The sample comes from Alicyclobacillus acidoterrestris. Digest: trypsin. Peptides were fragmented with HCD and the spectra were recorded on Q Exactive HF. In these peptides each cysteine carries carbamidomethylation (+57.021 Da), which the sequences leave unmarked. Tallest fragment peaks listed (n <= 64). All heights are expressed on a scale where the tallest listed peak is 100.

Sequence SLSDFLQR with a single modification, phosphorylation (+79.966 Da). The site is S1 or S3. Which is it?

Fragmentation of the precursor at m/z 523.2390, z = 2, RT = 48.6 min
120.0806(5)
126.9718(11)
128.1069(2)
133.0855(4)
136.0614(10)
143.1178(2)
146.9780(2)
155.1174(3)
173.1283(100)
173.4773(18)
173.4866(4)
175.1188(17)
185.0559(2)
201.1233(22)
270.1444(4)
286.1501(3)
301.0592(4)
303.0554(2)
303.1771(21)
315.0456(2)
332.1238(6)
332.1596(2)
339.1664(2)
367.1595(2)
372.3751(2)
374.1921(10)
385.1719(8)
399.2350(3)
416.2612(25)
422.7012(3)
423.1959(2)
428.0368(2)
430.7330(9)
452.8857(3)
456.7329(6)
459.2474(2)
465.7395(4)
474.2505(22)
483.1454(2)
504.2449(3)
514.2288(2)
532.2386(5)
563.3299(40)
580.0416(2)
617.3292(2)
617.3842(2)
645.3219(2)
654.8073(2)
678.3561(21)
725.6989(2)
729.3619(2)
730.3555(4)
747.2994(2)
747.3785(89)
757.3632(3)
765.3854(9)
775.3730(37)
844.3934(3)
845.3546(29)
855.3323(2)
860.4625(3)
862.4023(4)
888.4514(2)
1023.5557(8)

site: S3 | peptide: SLS[Phospho]DFLQR. Compatible with b2 at 201.1233 and y6 at 845.3546: S3. Not compatible: S1.

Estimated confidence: near certain, 99%
Peaks accounted for:
173.1283 a2
747.3785 y6-H3PO4
563.3299 y4
845.3546 y6
416.2612 y3
201.1233 b2
474.2505 precursor-H3PO4++
678.3561 y5
303.1771 y2
175.1188 y1
374.1921 y6-H3PO4++
430.7330 y7-H3PO4++
385.1719 b4-H3PO4
120.0806 imm F
532.2386 b5-H3PO4
270.1444 b3-H3PO4
286.1501 y2-NH3
860.4625 y7-H3PO4
399.2350 y3-NH3
504.2449 internal DFLQ
645.3219 b6-H3PO4
483.1454 b4
514.2288 precursor-H2O++